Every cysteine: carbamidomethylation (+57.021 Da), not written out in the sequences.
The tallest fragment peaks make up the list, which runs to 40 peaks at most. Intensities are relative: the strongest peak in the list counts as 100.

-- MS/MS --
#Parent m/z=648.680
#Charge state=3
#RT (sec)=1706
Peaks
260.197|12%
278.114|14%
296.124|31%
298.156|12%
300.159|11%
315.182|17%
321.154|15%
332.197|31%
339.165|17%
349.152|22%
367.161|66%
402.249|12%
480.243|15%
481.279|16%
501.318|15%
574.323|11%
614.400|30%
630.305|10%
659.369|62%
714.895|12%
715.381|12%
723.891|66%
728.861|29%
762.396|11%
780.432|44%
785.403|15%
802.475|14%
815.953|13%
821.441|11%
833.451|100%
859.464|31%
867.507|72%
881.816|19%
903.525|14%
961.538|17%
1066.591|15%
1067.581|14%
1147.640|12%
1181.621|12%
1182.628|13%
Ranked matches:
1) EPSALEGLWKPYQGGALK [99%]
Calculated monoisotopic mass: 1943.0153 Da; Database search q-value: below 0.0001; Protein's organism: Myxococcus xanthus; Measured neutral mass: 1943.018 Da
Assigned peaks: 833.451 = y8+; 723.891 = y13++; 367.161 = b4-H2O+; 659.369 = y12++; 780.432 = y14++; 296.124 = b3-H2O+; 859.464 = y16++; 349.152 = int YQG; 961.538 = y9+; 315.182 = int WK; 481.279 = y9++; 480.243 = b5-H2O+; 815.953 = y15++; 715.381 = y13-NH3++; 260.197 = y2+; 1147.640 = y10+; 574.323 = y10++

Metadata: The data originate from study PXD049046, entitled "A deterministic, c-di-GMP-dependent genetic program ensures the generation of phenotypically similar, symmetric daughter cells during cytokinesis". The sample was sourced from Myxococcus xanthus. The sample: material: cells; treatment: biotin 100 µM and cephalexin 35 µg/ml; time: 4 h; medium: 1% CTT liquid medium; extract: streptavidin enrichment of biotinylated proteins, on-bead tryptic digest. Proteolysis was carried out with trypsin. Instrument: Orbitrap Exploris 480; fragmentation: HCD.